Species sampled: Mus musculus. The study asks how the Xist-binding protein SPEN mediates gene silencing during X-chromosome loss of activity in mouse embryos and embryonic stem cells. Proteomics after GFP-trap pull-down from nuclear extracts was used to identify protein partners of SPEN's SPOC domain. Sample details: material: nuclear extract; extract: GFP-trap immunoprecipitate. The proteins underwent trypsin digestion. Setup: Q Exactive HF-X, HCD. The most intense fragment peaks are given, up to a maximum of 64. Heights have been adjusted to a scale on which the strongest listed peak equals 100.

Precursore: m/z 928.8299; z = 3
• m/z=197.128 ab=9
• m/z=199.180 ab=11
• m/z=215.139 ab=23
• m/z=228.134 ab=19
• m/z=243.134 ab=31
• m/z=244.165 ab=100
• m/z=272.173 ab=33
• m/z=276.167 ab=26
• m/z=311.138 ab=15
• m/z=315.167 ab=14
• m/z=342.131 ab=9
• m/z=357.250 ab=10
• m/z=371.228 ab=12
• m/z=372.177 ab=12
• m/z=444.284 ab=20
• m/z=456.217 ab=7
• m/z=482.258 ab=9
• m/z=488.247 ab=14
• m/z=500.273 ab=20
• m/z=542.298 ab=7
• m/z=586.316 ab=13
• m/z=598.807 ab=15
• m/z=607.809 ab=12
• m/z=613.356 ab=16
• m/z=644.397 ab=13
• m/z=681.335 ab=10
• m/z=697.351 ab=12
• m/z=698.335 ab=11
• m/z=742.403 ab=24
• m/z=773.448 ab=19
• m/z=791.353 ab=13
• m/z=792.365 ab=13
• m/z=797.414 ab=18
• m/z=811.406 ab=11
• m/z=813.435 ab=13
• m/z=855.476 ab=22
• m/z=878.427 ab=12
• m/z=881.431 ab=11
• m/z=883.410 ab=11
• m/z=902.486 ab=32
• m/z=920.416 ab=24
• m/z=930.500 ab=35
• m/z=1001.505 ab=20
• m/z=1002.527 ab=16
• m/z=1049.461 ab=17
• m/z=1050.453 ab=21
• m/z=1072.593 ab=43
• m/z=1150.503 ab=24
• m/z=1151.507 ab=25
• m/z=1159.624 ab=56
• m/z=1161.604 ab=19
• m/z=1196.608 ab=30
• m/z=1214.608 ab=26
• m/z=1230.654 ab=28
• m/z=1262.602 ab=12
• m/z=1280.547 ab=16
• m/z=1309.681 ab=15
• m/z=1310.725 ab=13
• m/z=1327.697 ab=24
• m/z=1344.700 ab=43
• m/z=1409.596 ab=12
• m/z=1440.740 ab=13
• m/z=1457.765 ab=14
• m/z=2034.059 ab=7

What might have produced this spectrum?
LEKEIELEETLLNASGLEESISIPK
Probability: 99%

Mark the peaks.
244.165: y2, 357.250: y3, 444.284: y4, 644.397: y6, 773.448: y7, 902.486: y8, 1072.593: y10, 1159.624: y11, 1230.654: y12, 1344.700: y13, 1457.765: y14, 243.134: b2, 371.228: b3, 500.273: b4, 613.356: b5, 742.403: b6, 855.476: b7, 1214.608: b10, 607.809: b10^2+, 1327.697: b11, 813.435: b14^2+, 1440.740: y14-NH3, 482.258: b4-H2O, 1196.608: b10-H2O, 598.807: b10-H2O^2+, 1309.681: b11-H2O, 215.139: a2, 228.134: internal-LN, 372.177: internal-EIE

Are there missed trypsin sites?
Number missed: 1, directly after K3.

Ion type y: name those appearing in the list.
y2, y3, y4, y6, y7, y8, y10, y11, y12, y13 and y14.

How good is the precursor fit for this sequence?
The calculated m/z is 928.8303, so the error is -0.5 ppm.

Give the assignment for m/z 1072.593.
What appears at m/z 1072.593 is y10, namely the last 10 residues (GLEESISIPK), charge 1+.